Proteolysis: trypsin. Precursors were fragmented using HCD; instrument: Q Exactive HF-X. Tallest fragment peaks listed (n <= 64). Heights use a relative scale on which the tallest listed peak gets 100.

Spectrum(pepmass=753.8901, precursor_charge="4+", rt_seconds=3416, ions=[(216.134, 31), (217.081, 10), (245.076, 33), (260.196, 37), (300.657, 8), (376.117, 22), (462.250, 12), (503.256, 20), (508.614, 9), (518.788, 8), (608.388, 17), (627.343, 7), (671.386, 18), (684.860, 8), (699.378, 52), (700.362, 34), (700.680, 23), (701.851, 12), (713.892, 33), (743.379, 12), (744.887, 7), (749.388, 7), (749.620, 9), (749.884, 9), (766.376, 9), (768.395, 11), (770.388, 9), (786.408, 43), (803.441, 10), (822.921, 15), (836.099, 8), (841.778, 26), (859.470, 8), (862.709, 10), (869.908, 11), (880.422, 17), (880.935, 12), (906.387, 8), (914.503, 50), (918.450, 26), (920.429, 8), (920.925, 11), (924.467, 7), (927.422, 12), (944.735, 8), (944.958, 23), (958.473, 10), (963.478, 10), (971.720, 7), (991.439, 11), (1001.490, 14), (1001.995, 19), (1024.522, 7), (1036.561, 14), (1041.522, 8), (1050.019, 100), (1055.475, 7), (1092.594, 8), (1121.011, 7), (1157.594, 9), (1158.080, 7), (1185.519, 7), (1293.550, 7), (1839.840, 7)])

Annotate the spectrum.
y18++ (1050.02), b7 (699.38), b9 (914.50), b8 (786.41), y2 (260.20), int(ED) (245.08), int(SK) (216.13), b25+++ (918.45), y16++ (944.96), b5 (503.26), y17++ isotope (1002.00), a7 (671.39), y15++ (880.42), y14++ (822.92), y17++ (1001.49), y12++ (701.85), y4 (462.25), b8-H2O (768.40), int(ES) (217.08), y8 (963.48), y20++ (1157.59), b21+++ (770.39), y13++ (766.38), b13++ (684.86), b6++ (300.66), prec-H2O++++ (749.39), b12++ (627.34)

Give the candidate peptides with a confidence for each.
SRGTTPVSKPLEDIEARPDMQLESDLK
Reliability: confident, 99%
Other possibilities: -